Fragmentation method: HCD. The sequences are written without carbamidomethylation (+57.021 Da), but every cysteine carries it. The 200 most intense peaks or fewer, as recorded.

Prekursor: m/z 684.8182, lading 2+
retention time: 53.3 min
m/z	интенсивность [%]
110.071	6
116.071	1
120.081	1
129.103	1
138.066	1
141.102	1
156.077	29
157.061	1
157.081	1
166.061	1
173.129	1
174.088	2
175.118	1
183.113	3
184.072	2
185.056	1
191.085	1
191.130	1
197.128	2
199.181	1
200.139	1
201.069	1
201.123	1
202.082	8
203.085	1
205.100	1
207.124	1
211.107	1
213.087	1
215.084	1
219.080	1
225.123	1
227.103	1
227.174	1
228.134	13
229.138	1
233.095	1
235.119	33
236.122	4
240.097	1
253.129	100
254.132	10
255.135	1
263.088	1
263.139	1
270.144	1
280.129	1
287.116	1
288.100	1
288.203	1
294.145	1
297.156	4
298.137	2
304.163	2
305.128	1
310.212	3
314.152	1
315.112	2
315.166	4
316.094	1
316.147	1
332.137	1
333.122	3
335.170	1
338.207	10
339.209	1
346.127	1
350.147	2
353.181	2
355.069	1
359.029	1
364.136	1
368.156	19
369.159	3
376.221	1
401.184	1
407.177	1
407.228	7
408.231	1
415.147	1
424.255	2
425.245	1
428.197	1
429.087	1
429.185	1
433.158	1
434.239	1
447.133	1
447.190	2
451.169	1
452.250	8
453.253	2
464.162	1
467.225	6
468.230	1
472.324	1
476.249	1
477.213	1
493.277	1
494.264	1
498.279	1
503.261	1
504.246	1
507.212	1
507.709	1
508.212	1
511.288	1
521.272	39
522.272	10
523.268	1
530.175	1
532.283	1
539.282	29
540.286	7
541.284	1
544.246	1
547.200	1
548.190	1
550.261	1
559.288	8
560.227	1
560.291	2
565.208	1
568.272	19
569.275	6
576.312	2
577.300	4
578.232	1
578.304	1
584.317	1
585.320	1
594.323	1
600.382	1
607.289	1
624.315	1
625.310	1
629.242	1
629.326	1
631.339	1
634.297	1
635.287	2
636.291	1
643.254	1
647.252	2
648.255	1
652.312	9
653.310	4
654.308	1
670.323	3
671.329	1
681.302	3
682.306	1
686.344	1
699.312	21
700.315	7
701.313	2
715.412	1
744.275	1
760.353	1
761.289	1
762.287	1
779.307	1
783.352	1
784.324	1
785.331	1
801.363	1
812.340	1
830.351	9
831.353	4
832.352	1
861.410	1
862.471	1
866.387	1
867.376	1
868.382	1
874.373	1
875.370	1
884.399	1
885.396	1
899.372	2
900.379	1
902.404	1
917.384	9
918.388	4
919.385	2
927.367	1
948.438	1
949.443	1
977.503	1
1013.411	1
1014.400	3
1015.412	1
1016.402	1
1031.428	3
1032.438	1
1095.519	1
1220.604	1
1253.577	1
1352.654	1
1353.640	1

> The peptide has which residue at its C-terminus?
It is histidine (H).

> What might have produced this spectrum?
[Gln->pyro-Glu]-QLLNSMMTVDPH
Certainty: 99%

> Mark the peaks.
y1+ at 156.077, y2+ at 253.129, y3+ at 368.156, y4+ at 467.225, y5+ at 568.272, y6+ at 699.312, y7+ at 830.351, y8+ at 917.384, y9+ at 1031.428, b2+ at 225.123, b3+ at 338.207, b4+ at 452.250, b5+ at 539.282, b6+ at 670.323, b7+ at 801.363, b8+ at 902.404, y1-H2O+ at 138.066, y2-H2O+ at 235.119, y3-H2O+ at 350.147, y5-H2O+ at 550.261, y6-H2O+ at 681.302, y7-H2O+ at 812.340, y8-H2O+ at 899.372, y9-H2O+ at 1013.411, y9-NH3+ at 1014.400, y9-H2O++ at 507.212, y9-NH3++ at 507.709, b4-H2O+ at 434.239, b5-H2O+ at 521.272, b6-H2O+ at 652.312, b7-H2O+ at 783.352, b8-H2O+ at 884.399, a2+ at 197.128, a3+ at 310.212, a4+ at 424.255, a5+ at 511.288, int. TV-CO at 173.129, int. NS-CO at 174.088, int. TV-H2O at 183.113, int. NS-H2O at 184.072, int. SM-CO at 191.085, int. LL-CO at 199.181, int. LN-CO at 200.139, int. SM-H2O at 201.069, int. TV at 201.123, int. NS at 202.082, int. MT-CO at 205.100, int. DP at 213.087, int. MT-H2O at 215.084, int. SM at 219.080, int. LL at 227.174, int. LN at 228.134, int. MT at 233.095, int. MM at 263.088, int. LNS-H2O at 297.156, int. NSM-H2O at 315.112, int. LNS at 315.166, int. NSM at 333.122, int. MMT-H2O at 346.127, int. MMT at 364.136, int. MTVD at 447.190, int. SMMT at 451.169, int. NSMM at 464.162, imm H at 110.071, y1+ isotope at 157.081, int. NS isotope at 203.085, int. LN isotope at 229.138, y2-H2O+ isotope at 236.122, y2+ isotope at 254.132, y2+ 2nd isotope at 255.135, b3+ isotope at 339.209, y3+ isotope at 369.159, b4+ isotope at 453.253, y4+ isotope at 468.230, y9-NH3++ isotope at 508.212, b5-H2O+ isotope at 522.272, b5+ isotope at 540.286, b5+ 2nd isotope at 541.284, y5+ isotope at 569.275, b6-H2O+ isotope at 653.310, b6-H2O+ 2nd isotope at 654.308, b6+ isotope at 671.329, y6-H2O+ isotope at 682.306, y6+ isotope at 700.315, y6+ 2nd isotope at 701.313, y7+ isotope at 831.353, y7+ 2nd isotope at 832.352, b8-H2O+ isotope at 885.396, y8-H2O+ isotope at 900.379, y8+ isotope at 918.388, y8+ 2nd isotope at 919.385, y9-NH3+ isotope at 1015.412, y9+ isotope at 1032.438

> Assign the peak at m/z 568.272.
m/z 568.272, ion y5+, the last 5 residues (TVDPH), charge 1+.